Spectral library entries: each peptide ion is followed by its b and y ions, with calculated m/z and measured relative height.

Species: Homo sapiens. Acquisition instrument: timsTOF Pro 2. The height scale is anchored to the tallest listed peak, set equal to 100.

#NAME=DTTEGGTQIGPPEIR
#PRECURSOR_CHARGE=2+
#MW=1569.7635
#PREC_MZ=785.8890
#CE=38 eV
m/z = 514.298 | intensity = 88 | label = y4
m/z = 611.351 | intensity = 96 | label = y5
m/z = 668.373 | intensity = 95 | label = y6
m/z = 781.457 | intensity = 100 | label = y7
m/z = 903.405 | intensity = 76 | label = b9
m/z = 909.515 | intensity = 89 | label = y8
m/z = 1067.584 | intensity = 67 | label = y10
m/z = 1124.606 | intensity = 65 | label = y11
m/z = 1396.659 | intensity = 43 | label = b14
$$$$

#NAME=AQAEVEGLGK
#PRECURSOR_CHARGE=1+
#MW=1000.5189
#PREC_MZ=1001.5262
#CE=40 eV
m/z = 374.240 | intensity = 79 | label = y4
m/z = 400.183 | intensity = 71 | label = b4
m/z = 503.282 | intensity = 53 | label = y5
m/z = 602.351 | intensity = 66 | label = y6
m/z = 628.294 | intensity = 44 | label = b6
m/z = 731.393 | intensity = 97 | label = y7
m/z = 798.399 | intensity = 100 | label = b8
$$$$

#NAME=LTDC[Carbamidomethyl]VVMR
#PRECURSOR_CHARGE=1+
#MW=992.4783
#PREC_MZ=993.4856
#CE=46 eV
m/z = 490.197 | intensity = 90 | label = b4
m/z = 504.296 | intensity = 92 | label = y4
m/z = 589.265 | intensity = 54 | label = b5
m/z = 664.327 | intensity = 100 | label = y5
m/z = 779.354 | intensity = 53 | label = y6
$$$$

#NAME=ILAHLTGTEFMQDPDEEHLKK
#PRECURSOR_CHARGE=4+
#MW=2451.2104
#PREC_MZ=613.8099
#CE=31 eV
m/z = 392.222 | intensity = 43 | label = y6(2+)
m/z = 404.240 | intensity = 45 | label = b8(2+)
m/z = 435.271 | intensity = 43 | label = b4
m/z = 498.261 | intensity = 100 | label = y8(2+)
m/z = 525.351 | intensity = 44 | label = y4
m/z = 548.355 | intensity = 38 | label = b5
m/z = 555.775 | intensity = 99 | label = y9(2+)
m/z = 619.804 | intensity = 82 | label = y10(2+)
m/z = 649.403 | intensity = 46 | label = b6
m/z = 654.393 | intensity = 20 | label = y5
m/z = 685.324 | intensity = 87 | label = y11(2+)
m/z = 706.425 | intensity = 50 | label = b7
m/z = 758.859 | intensity = 44 | label = y12(2+)
m/z = 777.885 | intensity = 51 | label = b14(2+)
m/z = 783.436 | intensity = 62 | label = y6
m/z = 807.472 | intensity = 35 | label = b8
m/z = 898.463 | intensity = 43 | label = y7
m/z = 902.415 | intensity = 51 | label = y15(2+)
m/z = 936.515 | intensity = 81 | label = b9
m/z = 964.441 | intensity = 27 | label = b17(2+)
m/z = 995.516 | intensity = 62 | label = y8
m/z = 1009.480 | intensity = 41 | label = y17(2+)
m/z = 1083.583 | intensity = 55 | label = b10
m/z = 1089.512 | intensity = 32 | label = b19(2+)
m/z = 1110.543 | intensity = 42 | label = y9
m/z = 1214.624 | intensity = 4 | label = b11
m/z = 1238.601 | intensity = 43 | label = y10
$$$$

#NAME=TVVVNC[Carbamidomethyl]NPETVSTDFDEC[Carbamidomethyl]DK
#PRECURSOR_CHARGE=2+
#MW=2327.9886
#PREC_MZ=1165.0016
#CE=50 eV
m/z = 201.123 | intensity = 65 | label = b2
m/z = 300.192 | intensity = 66 | label = b3
m/z = 399.260 | intensity = 49 | label = b4
m/z = 422.170 | intensity = 30 | label = y3
m/z = 513.303 | intensity = 51 | label = b5
m/z = 551.213 | intensity = 33 | label = y4
m/z = 666.240 | intensity = 100 | label = y5
m/z = 673.334 | intensity = 50 | label = b6
m/z = 787.377 | intensity = 54 | label = b7
m/z = 813.308 | intensity = 91 | label = y6
m/z = 884.429 | intensity = 70 | label = b8
m/z = 928.335 | intensity = 57 | label = y7
m/z = 1013.472 | intensity = 10 | label = b9
m/z = 1029.383 | intensity = 16 | label = y8
m/z = 1114.520 | intensity = 51 | label = b10
m/z = 1116.415 | intensity = 78 | label = y9
m/z = 1213.588 | intensity = 27 | label = b11
m/z = 1215.483 | intensity = 31 | label = y10
m/z = 1300.620 | intensity = 26 | label = b12
m/z = 1316.531 | intensity = 22 | label = y11
m/z = 1445.574 | intensity = 23 | label = y12
m/z = 1542.626 | intensity = 39 | label = y13
m/z = 1656.669 | intensity = 28 | label = y14
$$$$

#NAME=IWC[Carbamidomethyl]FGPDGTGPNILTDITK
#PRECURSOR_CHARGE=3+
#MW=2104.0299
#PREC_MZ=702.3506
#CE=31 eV
m/z = 300.171 | intensity = 81 | label = b2
m/z = 459.269 | intensity = 100 | label = y8(2+)
m/z = 460.201 | intensity = 58 | label = b3
m/z = 507.795 | intensity = 61 | label = y9(2+)
m/z = 536.306 | intensity = 86 | label = y10(2+)
m/z = 577.319 | intensity = 65 | label = y5
m/z = 607.270 | intensity = 27 | label = b4
m/z = 690.403 | intensity = 82 | label = y6
m/z = 721.380 | intensity = 78 | label = y14(2+)
m/z = 749.891 | intensity = 76 | label = y15(2+)
m/z = 803.487 | intensity = 86 | label = y7
m/z = 917.530 | intensity = 65 | label = y8
m/z = 933.392 | intensity = 46 | label = b8
m/z = 1014.583 | intensity = 91 | label = y9
m/z = 1034.440 | intensity = 51 | label = b9
m/z = 1071.604 | intensity = 39 | label = y10
m/z = 1091.462 | intensity = 28 | label = b10
m/z = 1441.753 | intensity = 65 | label = y14
$$$$